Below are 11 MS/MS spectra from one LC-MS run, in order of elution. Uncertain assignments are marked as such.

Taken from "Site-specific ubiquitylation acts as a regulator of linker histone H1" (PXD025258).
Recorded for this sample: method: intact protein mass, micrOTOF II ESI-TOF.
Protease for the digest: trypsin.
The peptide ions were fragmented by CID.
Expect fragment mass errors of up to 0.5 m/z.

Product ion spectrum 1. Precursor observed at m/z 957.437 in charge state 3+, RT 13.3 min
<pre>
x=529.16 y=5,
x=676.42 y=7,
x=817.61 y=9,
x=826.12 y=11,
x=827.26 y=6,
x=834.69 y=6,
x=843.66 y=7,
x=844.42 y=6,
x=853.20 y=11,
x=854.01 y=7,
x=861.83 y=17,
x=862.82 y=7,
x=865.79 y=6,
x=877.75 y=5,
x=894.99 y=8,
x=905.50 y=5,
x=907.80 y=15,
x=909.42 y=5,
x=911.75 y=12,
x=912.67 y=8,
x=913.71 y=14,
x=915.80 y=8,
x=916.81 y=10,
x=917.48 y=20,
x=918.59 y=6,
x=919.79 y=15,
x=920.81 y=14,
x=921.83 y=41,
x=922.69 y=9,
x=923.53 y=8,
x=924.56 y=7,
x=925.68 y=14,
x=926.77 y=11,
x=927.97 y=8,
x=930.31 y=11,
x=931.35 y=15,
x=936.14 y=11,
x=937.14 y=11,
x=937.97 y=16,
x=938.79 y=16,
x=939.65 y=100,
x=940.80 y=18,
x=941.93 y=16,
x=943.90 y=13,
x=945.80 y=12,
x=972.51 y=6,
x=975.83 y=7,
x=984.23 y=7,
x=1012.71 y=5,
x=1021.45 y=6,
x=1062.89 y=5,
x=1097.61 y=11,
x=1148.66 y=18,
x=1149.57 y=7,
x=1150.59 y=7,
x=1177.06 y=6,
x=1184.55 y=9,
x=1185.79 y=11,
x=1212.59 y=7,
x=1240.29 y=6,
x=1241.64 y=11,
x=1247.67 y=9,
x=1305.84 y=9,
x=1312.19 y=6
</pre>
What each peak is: y6 = 676.42, y9 = 905.50, y23^2 = 1184.55, y25^2 = 1305.84, b15^2 = 861.83, b24^2 = 1247.67, b14-H2O^2 = 817.61, y17^2 or b15-H2O^2 = 853.20, y12 or b10-H2O = 1148.66
Likeliest peptide: LM(ox)EIAQQQHAQQQTAGADASANNAKDD
Conf.: fair
Neutral mass: 2869.289 Da

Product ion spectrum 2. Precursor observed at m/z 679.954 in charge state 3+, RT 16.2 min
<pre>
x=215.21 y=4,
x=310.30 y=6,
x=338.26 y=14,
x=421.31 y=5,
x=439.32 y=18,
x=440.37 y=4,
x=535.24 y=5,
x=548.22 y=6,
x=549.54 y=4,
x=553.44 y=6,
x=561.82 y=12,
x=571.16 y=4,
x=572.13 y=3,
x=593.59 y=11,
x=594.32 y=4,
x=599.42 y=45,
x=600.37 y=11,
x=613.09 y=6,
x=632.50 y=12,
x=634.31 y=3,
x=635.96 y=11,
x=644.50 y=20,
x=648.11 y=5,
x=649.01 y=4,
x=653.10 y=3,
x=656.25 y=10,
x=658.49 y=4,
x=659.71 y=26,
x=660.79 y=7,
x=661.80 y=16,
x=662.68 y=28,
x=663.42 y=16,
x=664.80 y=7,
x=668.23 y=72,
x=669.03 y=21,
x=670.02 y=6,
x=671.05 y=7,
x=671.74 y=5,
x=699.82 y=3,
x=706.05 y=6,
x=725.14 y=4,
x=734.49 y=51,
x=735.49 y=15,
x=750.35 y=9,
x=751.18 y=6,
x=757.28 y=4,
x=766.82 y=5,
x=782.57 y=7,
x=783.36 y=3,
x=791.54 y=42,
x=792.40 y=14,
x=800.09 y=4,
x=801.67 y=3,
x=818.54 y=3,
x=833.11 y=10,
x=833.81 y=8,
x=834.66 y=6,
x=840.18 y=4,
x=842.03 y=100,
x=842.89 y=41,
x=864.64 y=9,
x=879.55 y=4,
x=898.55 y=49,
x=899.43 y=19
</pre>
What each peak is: y4 = 548.22, y5 = 663.42, y6 = 750.35, y10^2 = 632.50, y12^2 = 734.49, y13^2 = 791.54, y14^2 = 842.03, y14^3 = 561.82, y15^2 = 898.55, y15^3 = 599.42, b3-H2O = 338.26, b4-H2O = 439.32, b11-H2O^2 = 635.96, a2 = 215.21, y6 13C = 751.18
Likeliest peptide: EIITNGFHSC(cam)ESDEEDR
Conf.: firm
PTMs: carbamidomethylation on C10
Elemental formula: C82H124N24O35S
Bond coverage: 8 of 16
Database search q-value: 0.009
Neutral mass: 2036.840 Da

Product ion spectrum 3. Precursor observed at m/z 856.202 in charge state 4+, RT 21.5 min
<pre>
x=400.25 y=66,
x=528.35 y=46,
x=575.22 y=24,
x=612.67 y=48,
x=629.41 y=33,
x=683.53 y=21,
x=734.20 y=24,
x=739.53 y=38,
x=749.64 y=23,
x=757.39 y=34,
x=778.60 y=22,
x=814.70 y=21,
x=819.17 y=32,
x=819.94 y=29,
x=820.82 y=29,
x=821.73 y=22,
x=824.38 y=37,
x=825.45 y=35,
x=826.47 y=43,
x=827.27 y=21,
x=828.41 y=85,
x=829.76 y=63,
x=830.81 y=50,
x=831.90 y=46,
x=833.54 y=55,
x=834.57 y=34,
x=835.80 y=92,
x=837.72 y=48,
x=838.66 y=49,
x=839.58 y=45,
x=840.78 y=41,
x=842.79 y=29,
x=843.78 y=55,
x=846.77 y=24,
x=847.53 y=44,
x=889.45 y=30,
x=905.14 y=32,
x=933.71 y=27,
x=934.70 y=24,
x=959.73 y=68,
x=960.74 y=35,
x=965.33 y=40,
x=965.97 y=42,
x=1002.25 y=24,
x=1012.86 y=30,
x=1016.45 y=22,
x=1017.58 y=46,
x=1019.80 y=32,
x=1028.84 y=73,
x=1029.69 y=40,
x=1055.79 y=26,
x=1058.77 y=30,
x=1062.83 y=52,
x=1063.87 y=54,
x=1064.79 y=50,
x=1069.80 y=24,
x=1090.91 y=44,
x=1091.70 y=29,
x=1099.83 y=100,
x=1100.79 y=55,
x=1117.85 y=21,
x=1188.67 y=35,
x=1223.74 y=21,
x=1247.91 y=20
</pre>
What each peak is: y3 = 400.25, y4 = 528.35, y5 = 629.41, y6 = 757.39, y7 = 828.41, y11 = 1223.74, y13^2 = 683.53, y16^2 = 833.54, y18^2 = 933.71, b9 = 959.73, b11 = 1188.67, b15^2 = 778.60, b20^2 = 1028.84, b22^2 = 1099.83, b25^2 = 1247.91, y9 or b21-NH3^2 = 1055.79, b9 13C = 960.74
Likeliest peptide: FEVGTKPVTQTPQAAVTSNVAAPAQVAQTQPQR picked at isotope +1
Conf.: fair
Neutral mass: 3420.779 Da (M+1 peak)

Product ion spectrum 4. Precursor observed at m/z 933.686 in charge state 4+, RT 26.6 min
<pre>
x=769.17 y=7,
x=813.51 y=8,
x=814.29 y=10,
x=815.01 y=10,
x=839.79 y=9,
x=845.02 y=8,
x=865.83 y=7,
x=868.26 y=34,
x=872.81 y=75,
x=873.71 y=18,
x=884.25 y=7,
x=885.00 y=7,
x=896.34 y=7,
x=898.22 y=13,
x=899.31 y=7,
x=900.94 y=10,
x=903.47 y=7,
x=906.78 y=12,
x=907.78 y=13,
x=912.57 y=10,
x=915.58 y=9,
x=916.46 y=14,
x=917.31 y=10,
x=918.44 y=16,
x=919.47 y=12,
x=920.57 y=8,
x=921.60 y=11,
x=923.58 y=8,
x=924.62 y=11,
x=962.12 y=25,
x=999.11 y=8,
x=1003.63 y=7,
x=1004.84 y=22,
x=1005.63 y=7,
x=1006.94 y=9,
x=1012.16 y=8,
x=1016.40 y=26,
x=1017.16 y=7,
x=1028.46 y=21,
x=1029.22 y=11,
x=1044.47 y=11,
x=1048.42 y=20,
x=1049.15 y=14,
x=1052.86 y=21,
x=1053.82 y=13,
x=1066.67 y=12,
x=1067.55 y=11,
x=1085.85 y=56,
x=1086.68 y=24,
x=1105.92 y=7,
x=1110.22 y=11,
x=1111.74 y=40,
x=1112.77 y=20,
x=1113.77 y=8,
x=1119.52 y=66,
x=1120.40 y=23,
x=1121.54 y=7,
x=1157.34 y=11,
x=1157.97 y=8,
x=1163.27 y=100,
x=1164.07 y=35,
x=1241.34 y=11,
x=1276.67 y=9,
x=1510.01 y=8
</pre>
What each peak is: y7 = 813.51, y14^2 = 769.17, y17^2 = 915.58, y23^3 = 814.29, y27^3 = 962.12, y29^3 = 1028.46, y31^3 = 1085.85, b20^2 = 1048.42, y30^3 or y10-H2O = 1066.67, y32^3 or b32^3 = 1119.52, y33^3 or y21^2 = 1163.27
Likeliest peptide: MIMTGDAQAC(cam)LVGGVEHMGHVPMSHGVDFHPGLSR picked at isotope +1
Conf.: firm
PTMs: carbamidomethylation on C10
Elemental formula: C158H248N48O47S5
Bond coverage: 8 of 34
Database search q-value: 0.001
Neutral mass: 3730.715 Da (M+1 peak)

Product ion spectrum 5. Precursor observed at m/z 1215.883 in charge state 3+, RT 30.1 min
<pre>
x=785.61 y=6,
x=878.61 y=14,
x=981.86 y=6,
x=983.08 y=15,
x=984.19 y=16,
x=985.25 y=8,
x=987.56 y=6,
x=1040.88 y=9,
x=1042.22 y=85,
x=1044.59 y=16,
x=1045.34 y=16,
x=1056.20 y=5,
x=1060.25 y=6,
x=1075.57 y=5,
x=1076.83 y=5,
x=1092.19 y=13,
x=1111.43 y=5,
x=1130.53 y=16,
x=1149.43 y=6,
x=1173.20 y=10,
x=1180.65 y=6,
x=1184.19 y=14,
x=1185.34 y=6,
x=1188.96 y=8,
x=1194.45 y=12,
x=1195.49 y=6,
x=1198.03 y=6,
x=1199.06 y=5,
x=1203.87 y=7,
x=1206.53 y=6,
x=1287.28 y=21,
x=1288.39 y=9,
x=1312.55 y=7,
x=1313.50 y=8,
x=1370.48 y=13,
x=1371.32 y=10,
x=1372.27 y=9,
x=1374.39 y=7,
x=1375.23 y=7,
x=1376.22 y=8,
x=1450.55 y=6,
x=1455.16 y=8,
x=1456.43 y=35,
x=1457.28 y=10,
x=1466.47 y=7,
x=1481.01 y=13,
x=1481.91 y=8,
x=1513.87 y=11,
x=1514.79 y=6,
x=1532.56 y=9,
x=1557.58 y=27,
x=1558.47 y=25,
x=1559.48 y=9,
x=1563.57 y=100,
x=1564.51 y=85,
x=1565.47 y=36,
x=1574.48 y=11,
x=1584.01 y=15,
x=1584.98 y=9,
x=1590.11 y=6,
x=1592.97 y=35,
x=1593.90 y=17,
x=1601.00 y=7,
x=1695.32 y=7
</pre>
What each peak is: y8 = 984.19, y11 = 1313.50, y13^2 = 785.61, y15^2 = 878.61, y19^2 = 1092.19, y21^2 = 1184.19, y23^2 = 1312.55, y24^2 = 1370.48, y26^2 = 1456.43, y27^2 = 1513.87, y29^2 = 1592.97, y31^3 = 1130.53, y33^3 = 1173.20, b13 = 1149.43, b31^2 = 1601.00, y8 13C = 985.25
Likeliest peptide: AGGAGFGTDGDDQEAINEAISVKQEVTDM(ox)NYPSNK picked at isotope +1
Conf.: good
PTMs: oxidation on M29
Elemental formula: C151H234N42O61S
Bond coverage: 15 of 34
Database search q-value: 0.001
Neutral mass: 3644.627 Da (M+1 peak)

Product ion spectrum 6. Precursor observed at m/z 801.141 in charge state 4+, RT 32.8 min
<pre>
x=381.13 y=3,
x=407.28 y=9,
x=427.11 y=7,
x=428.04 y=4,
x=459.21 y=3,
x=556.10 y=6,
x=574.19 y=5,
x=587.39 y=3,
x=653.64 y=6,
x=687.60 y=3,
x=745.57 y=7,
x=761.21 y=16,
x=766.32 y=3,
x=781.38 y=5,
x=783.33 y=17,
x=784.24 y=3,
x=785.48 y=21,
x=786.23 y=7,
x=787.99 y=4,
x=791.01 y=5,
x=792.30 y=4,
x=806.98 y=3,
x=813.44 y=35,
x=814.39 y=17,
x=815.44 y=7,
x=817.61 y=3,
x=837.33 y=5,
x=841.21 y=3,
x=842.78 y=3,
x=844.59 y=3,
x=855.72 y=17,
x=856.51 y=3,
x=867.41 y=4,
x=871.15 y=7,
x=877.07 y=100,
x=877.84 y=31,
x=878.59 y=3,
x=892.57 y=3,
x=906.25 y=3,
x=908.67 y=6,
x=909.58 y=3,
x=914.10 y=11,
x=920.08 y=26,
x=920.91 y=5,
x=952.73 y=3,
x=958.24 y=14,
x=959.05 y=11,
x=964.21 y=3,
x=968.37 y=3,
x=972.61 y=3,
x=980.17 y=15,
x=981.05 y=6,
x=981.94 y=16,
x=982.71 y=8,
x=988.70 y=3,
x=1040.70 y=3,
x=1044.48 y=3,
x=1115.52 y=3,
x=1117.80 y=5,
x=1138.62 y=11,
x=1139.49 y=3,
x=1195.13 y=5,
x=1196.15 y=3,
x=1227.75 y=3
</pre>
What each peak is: nothing assigned
Likeliest peptide: none found
Neutral mass: 3200.535 Da

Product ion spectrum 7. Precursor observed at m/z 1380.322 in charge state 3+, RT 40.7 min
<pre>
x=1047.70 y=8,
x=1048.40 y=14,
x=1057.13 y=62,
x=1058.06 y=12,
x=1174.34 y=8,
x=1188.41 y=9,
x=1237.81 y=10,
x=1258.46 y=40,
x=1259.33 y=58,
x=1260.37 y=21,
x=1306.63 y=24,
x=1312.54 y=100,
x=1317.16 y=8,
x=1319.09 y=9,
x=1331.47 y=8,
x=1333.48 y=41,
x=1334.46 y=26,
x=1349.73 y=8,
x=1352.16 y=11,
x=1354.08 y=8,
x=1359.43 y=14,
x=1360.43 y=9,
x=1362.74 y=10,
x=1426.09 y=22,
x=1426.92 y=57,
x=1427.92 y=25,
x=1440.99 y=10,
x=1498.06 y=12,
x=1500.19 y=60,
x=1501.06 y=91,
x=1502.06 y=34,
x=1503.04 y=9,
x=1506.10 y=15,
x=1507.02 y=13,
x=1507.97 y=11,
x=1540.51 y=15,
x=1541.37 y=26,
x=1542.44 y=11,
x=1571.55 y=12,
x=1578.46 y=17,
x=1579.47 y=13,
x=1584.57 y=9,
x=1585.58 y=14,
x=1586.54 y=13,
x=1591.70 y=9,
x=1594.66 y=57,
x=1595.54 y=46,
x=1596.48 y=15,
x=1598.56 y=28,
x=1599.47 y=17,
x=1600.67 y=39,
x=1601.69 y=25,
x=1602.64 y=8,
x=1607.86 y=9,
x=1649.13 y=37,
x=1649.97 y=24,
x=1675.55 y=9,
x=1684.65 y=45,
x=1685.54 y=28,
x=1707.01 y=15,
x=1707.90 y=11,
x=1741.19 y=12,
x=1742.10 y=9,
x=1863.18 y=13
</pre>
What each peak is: y9 = 1188.41, y22^2 = 1359.43, y23^2 = 1440.99, y24^2 = 1498.06, y25^2 = 1541.37, y27^2 = 1649.13, y28^2 = 1684.65, y29^2 = 1741.19, y31^2 = 1863.18, y33^3 = 1312.54
Likeliest peptide: GFPIDQLATDSNYLEVC(cam)YILLNGEKPTQEQ(deam)YDEFK
Conf.: speculative
Close rivals: GFPIDQLATDSNYLEVC(cam)YILLNGEKPTQ(deam)EQYDEFK (speculative); GFPIDQLATDSNYLEVC(cam)YILLN(deam)GEKPTQEQYDEFK (speculative)
Neutral mass: 4137.944 Da

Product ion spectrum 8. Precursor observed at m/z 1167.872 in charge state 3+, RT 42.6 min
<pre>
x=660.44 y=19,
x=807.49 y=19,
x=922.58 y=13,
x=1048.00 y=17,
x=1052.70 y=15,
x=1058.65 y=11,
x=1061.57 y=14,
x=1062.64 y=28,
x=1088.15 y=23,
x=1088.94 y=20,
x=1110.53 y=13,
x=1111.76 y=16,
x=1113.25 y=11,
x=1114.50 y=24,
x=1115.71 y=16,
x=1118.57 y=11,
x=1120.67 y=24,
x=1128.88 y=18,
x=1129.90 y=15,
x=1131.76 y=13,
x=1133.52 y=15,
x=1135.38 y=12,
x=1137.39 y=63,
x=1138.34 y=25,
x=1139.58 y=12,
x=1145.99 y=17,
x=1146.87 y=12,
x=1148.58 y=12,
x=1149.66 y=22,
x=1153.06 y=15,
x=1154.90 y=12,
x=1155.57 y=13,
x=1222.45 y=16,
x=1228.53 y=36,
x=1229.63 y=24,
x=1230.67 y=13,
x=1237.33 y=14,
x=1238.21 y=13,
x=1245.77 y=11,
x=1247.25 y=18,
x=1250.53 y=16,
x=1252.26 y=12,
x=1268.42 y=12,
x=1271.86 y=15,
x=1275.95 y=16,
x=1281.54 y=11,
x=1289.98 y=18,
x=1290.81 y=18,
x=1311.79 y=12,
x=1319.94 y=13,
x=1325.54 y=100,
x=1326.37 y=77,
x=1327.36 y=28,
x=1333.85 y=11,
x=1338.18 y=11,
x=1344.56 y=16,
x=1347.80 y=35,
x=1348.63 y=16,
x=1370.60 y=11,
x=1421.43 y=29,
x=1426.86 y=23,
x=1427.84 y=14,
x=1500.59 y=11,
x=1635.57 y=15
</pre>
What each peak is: y6 = 660.44, y7 = 807.49, y8 = 922.58, y20^2 = 1137.39, y22^2 = 1311.79, b10 = 1228.53, b11 = 1325.54, b19^2 = 1110.53, b22^2 = 1289.98, b23^2 = 1347.80, b24^2 = 1421.43, b28^2 = 1635.57, y10-H2O or y29^3 = 1148.58, b10 13C = 1229.63, b11 13C = 1326.37
Likeliest peptide: GQEHALENYWPVM(ox)GVEFSEDMLDFPALFGR picked at isotope +1
Conf.: good
PTMs: oxidation on M13
Elemental formula: C159H226N38O48S2
Bond coverage: 8 of 29
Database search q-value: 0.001
Neutral mass: 3500.594 Da (M+1 peak)

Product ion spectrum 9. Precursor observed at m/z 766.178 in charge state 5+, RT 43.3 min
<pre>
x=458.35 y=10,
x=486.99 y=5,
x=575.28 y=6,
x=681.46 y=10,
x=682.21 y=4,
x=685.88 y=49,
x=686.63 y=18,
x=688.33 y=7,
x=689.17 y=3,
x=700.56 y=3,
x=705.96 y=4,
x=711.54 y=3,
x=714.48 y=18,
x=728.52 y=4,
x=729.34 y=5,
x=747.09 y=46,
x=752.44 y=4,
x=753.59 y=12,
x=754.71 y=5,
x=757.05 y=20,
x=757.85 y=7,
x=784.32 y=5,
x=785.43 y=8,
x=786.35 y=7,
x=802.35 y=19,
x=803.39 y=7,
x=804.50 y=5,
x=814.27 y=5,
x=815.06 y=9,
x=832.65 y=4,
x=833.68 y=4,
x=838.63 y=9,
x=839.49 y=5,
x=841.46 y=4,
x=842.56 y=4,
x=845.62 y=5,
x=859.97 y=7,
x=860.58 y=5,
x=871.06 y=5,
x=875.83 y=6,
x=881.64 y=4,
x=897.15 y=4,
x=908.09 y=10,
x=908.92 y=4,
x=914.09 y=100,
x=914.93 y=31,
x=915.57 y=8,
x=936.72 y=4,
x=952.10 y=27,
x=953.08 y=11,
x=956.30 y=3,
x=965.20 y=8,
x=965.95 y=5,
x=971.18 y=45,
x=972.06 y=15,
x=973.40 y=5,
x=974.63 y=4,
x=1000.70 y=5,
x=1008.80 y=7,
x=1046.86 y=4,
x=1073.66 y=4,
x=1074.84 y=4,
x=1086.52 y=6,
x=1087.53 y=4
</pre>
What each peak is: y22^3 = 838.63, y25^3 = 952.10, y26^3 = 971.18, b5 = 575.28, b6 = 688.33, b7 = 802.35, b8 = 915.57, b8^2 = 458.35, b10 = 1086.52, b17^2 or y24^3 = 914.09, b6 13C = 689.17, b7 13C = 803.39, b10 13C = 1087.53
Likeliest peptide: C(cam)DGEIINIGNPENEASIEELGEMLLASFEKHPLR picked at isotope +2
Conf.: good
PTMs: carbamidomethylation on C1
Elemental formula: C164H262N44O57S2
Bond coverage: 7 of 33
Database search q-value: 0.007
Neutral mass: 3825.854 Da (M+2 peak)

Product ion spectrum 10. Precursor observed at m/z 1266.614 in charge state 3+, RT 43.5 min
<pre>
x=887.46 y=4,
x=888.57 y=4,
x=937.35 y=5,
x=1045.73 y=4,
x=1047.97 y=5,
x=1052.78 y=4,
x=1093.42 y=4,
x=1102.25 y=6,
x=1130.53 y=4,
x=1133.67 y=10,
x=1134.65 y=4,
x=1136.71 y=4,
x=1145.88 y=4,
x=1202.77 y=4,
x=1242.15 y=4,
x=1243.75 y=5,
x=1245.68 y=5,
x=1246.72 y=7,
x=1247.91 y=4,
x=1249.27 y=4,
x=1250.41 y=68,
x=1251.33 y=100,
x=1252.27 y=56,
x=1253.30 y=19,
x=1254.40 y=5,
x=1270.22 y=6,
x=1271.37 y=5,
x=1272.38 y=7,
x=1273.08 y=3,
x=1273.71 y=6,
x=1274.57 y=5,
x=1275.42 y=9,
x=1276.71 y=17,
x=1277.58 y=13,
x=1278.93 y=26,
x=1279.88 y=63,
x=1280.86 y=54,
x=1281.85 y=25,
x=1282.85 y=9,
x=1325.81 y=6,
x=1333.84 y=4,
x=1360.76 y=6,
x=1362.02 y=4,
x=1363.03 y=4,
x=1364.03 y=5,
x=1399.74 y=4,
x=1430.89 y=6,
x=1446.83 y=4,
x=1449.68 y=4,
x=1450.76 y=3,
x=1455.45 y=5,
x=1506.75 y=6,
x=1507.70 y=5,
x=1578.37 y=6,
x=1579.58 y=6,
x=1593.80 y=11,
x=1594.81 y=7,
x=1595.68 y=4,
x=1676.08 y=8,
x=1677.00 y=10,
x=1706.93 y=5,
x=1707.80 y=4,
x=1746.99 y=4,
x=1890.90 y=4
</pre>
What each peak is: y7 = 887.46, y11 = 1245.68, y13 = 1449.68, y14 = 1506.75, y15 = 1593.80, y16 = 1706.93, y23^2 = 1246.72, y27^2 = 1430.89, b18 = 1890.90, b25^2 = 1276.71, y13 13C = 1450.76, y14 13C = 1507.70, y15 13C = 1594.81, y16 13C = 1707.80
Likeliest peptide: GRYEGIGGFPIGTQ(deam)EDVLSLISGGFDSGVSSYMLMR picked at isotope +1
Conf.: good
Close rivals: GRYEGIGGFPIGTQEDVLSLISGGFDSGVSSYMLMR picked at isotope +2 (speculative)
PTMs: deamidation on Q14
Elemental formula: C167H258N42O55S2
Bond coverage: 9 of 35
Neutral mass: 3796.820 Da (M+1 peak)

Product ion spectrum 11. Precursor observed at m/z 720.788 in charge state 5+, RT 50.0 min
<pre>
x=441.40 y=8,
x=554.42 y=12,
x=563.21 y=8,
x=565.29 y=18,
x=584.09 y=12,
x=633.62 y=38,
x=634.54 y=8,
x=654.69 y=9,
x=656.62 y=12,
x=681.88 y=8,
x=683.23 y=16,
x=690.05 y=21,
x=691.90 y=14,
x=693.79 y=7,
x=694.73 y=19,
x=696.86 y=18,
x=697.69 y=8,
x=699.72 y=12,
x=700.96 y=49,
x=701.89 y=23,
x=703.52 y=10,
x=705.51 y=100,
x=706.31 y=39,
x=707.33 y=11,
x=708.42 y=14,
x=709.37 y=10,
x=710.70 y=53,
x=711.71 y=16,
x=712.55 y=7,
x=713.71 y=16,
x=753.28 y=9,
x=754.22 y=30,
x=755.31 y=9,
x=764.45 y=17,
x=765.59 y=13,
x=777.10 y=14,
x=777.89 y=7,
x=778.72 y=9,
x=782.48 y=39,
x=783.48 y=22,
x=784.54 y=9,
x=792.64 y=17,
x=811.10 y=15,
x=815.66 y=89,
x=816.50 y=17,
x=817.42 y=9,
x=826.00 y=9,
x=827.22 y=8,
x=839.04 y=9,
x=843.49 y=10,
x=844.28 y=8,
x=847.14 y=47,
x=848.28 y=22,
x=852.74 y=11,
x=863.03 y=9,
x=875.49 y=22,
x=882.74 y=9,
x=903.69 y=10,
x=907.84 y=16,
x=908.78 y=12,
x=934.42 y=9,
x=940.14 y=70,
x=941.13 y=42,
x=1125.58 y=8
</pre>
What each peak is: y10^2 = 584.09, y11^2 = 633.62, y15^2 = 903.69, y24^3 = 940.14, b7 = 782.48, b15^2 = 847.14, b7-H2O = 764.45, b7 13C = 783.48
Likeliest peptide: DLLPETIPPPELDDM(ox)TLWQIVINILSEPPKR picked at isotope +1
Conf.: good
PTMs: oxidation on M15
Elemental formula: C164H264N38O50S
Bond coverage: 5 of 30
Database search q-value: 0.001
Neutral mass: 3598.904 Da (M+1 peak)